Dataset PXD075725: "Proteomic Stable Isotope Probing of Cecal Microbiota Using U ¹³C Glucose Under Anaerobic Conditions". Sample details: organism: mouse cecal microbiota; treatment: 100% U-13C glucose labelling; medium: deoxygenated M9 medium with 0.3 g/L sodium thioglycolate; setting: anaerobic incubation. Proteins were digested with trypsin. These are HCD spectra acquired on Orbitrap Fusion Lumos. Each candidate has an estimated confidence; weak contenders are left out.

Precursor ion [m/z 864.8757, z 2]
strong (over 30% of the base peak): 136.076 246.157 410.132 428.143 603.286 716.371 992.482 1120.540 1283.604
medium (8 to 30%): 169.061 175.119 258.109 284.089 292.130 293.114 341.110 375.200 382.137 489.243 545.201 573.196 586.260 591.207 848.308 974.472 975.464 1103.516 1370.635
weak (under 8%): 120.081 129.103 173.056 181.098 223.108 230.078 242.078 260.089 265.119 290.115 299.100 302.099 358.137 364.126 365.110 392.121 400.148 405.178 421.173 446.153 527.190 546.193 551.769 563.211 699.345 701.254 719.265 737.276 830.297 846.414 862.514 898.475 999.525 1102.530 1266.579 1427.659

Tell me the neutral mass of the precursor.
The m/z less the proton mass (1.00728), all multiplied by 2, is 1727.737 Da.

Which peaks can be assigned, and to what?
120.081 -> immonium F, 136.076 -> immonium Y, 169.061 -> b2-H2O, 173.056 -> int(GD), 175.119 -> y1, 230.078 -> int(GDG), 242.078 -> int(DGS-H2O), 246.157 -> y2, 258.109 -> int(QE), 260.089 -> int(DGS), 284.089 -> b3-H2O, 292.130 -> int(YQ), 302.099 -> b3, 341.110 -> b4-H2O, 358.137 -> int(NNE), 375.200 -> y3, 405.178 -> int(QEF), 421.173 -> int(YQE), 428.143 -> b5-H2O, 446.153 -> b5, 489.243 -> y4, 551.769 -> y9-H2O²⁺, 586.260 -> y5-NH3, 591.207 -> b6-H2O, 603.286 -> y5, 699.345 -> y6-NH3, 716.371 -> y6, 719.265 -> b7-H2O, 737.276 -> b7, 846.414 -> y7-NH3, 848.308 -> b8-H2O, 974.472 -> y8-H2O, 975.464 -> y8-NH3, 992.482 -> y8, 1102.530 -> y9-H2O, 1103.516 -> y9-NH3, 1120.540 -> y9, 1266.579 -> y10-NH3, 1283.604 -> y10, 1370.635 -> y11, 1427.659 -> y12

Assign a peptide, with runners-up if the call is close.
1) EGDGSYQEFLNNEAR - 0.99